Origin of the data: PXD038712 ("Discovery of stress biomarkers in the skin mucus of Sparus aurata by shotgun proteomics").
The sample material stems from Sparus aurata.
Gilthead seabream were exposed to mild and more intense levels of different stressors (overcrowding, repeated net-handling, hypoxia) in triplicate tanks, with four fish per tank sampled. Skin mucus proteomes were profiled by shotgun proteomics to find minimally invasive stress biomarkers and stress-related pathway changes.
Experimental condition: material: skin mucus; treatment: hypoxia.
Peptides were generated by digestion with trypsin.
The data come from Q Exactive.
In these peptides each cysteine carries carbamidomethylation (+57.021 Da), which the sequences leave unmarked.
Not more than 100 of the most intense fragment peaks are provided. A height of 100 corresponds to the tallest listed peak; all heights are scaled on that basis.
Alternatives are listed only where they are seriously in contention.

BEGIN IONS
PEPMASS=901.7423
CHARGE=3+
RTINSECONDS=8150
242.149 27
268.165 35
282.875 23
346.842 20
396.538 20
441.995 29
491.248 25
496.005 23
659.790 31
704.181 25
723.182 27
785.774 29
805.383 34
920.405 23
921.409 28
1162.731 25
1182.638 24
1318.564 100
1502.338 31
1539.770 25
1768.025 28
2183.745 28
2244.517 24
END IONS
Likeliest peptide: ALGALVDSCAPGLCPDWDQWDQTK - 0.60
Neutral mass: 2702.205 Da
Assigned peaks:
* 1318.564 = y10
* 268.165 = int PGL
* 805.383 = y6
* 659.790 = y10^2
* 242.149 = b3
* 491.248 = y4
* 920.405 = y7